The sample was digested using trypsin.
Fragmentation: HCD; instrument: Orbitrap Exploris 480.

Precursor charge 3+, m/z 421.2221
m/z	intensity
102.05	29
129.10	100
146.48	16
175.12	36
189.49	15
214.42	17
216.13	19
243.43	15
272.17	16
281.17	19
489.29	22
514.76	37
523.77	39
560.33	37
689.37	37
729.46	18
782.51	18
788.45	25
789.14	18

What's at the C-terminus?
Lysine (K)

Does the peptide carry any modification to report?
No reportable modification.

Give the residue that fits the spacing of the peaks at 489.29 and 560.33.
A gap of 71.04 fits alanine (A), residue mass 71.04.

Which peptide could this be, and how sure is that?
SKEEVEAWRK - 99%

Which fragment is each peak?
102.05 is imm(E), 129.10 is y1-H2O, 216.13 is b2, 489.29 is y3, 514.76 is y8-H2O(2+), 523.77 is y8(2+), 560.33 is y4, 689.37 is y5, 788.45 is y6

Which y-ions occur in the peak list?
y3, y4, y5, y6 and y8.

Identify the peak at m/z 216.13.
m/z 216.13 is identified as b2, representing the first 2 residues (SK), charge 1+.

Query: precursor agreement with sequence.
The error is -1.4 ppm, given a calculated m/z of 421.2227.